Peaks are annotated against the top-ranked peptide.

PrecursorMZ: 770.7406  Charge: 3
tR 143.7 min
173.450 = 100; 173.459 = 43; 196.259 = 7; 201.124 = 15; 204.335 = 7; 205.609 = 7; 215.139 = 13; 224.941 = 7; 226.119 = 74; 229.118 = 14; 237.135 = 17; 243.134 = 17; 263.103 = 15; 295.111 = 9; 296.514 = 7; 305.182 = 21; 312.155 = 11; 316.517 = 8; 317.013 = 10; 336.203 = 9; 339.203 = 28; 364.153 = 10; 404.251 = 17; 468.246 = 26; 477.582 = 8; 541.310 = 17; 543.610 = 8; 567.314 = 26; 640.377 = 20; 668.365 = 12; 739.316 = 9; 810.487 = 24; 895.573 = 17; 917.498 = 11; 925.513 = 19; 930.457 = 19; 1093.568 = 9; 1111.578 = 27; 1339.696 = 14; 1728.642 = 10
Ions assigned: 339.203: internal PQI, 1111.578: y(11), 567.314: internal PQIEV, 468.246: internal PQIE, 810.487: y(8), 305.182: y(3), 640.377: y(6), 925.513: y(9), 404.251: y(4), 541.310: y(5), 201.124: y(2)-NH3, 1339.696: y(13), 668.365: internal PQIEVT, 364.153: internal TFD, 1093.568: y(11)-H2O, 336.203: internal VHV
Likeliest peptide: GVPQIEVTFDIDAN(deam)GIVHVSAK
Confidence in the match: very likely
Modified residues: deamidation on N14 | Formula: C103H164N26O34 | Monoisotopic mass: 2309.1903 Da | Matched intensity: 39% | Protein: Chaperone protein DnaK (dnaK, Q8RH05) | Location: 439-460 | Protein's organism: Fusobacterium nucleatum | Observed mass: 2309.200 Da

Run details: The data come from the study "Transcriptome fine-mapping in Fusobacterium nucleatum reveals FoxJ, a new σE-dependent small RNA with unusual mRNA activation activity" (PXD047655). The analysed material came from Fusobacterium nucleatum subsp. nucleatum ATCC 23726. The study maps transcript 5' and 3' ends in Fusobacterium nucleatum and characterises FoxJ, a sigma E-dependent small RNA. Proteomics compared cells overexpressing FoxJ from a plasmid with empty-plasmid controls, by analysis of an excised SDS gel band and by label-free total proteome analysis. Sample details: strain: ATCC 23726; material: cells; genome: NZ_CP028109.1. The digest was prepared with trypsin. Data were collected with HCD fragmentation on Orbitrap Fusion.